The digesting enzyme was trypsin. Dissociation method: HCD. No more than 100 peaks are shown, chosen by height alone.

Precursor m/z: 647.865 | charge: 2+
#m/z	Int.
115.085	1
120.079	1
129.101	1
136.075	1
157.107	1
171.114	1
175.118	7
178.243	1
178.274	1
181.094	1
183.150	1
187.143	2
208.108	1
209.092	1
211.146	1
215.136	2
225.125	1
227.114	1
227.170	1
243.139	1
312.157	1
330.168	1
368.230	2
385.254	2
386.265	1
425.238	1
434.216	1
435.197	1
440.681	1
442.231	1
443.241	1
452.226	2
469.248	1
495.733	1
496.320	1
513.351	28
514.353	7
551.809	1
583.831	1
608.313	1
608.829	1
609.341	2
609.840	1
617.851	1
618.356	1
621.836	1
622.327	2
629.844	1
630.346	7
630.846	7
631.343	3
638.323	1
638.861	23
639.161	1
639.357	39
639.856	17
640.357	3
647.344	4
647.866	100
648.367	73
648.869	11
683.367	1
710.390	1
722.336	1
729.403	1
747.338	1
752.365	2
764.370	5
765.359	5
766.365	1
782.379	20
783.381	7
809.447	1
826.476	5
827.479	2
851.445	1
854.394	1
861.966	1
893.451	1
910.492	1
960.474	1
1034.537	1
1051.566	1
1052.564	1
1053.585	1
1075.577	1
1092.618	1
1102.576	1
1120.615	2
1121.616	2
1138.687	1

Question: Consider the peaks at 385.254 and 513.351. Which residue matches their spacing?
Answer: The difference is 128.097, which corresponds to lysine (K), residue mass 128.095.

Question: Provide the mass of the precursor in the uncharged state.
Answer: A neutral mass of 1293.715 Da follows from (m/z − 1.00728) × 2.

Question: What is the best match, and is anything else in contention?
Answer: QPSRPTDKPLR
Match probability: 0.99
Competing matches: n/a

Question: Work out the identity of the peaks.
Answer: prec++ = 647.866; prec++ isotope = 648.367; prec-NH3++ = 639.357; y4+ = 513.351; prec-H2O++ = 638.861; b7+ = 782.379; prec-NH3++ isotope = 639.856; prec++ 2nd isotope = 648.869; b7+ isotope = 783.381; y4+ isotope = 514.353; y1+ = 175.118; b7-NH3+ = 765.359; y7+ = 826.476; b7-H2O+ = 764.370; prec-NH3++ 2nd isotope = 640.357; y3+ = 385.254; y7+ isotope = 827.479; b4-NH3+ = 452.226; y3-NH3+ = 368.230; b10+ isotope = 1121.616; b10+ = 1120.615; b2-H2O+ = 208.108; y4-NH3+ = 496.320; b7-NH3+ isotope = 766.365; a10+ = 1092.618; y7-NH3+ = 809.447; b8-NH3+ = 893.451; y1-H2O+ = 157.107; y10++ = 583.831; b4+ = 469.248; b2-NH3+ = 209.092; b10-H2O++ = 551.809; PTDK internal = 442.231

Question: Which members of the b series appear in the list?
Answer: b4, b7 and b10.

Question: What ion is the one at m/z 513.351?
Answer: m/z: 513.351 | Ion: y4+ | Description: the last 4 residues (KPLR), charge 1+

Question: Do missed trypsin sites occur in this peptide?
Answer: It has none.

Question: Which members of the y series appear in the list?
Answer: y1, y3, y4, y7 and y10.